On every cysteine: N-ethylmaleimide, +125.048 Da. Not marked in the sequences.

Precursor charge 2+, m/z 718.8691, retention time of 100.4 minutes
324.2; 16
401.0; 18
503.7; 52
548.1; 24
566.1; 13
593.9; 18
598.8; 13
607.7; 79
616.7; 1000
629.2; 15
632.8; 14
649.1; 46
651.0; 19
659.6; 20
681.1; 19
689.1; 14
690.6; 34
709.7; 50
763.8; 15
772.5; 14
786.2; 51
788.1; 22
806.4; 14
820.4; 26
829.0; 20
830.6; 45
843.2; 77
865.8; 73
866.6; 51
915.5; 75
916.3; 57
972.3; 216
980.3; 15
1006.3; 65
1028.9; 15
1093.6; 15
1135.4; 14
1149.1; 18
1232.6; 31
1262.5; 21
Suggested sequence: GFPEYGHTFILR, very strong, 99%
Mods: none | Chemical formula: C69H97N17O17 | Precursor mass error: -0.8 ppm | Backbone bonds with an ion: 7 of 11 | Precursor neutral mass: 1435.724 Da | Peptide ends: one end was not made by the enzyme
Matched peaks: 548.1 -> y4, 649.1 -> y5, 786.2 -> y6, 843.2 -> y7, 1006.3 -> y8, 503.7 -> y8++, 1232.6 -> y10, 616.7 -> y10++, 651.0 -> b6, 788.1 -> b7, 1262.5 -> b11, 607.7 -> y10-H2O++, 709.7 -> prec-H2O++

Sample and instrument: The proteins were cleaved with trypsin. The fragmentation method was CID, and the measurements were made on Orbitrap Fusion Lumos. Low-resolution MS/MS; allow 0.5 m/z on fragment masses.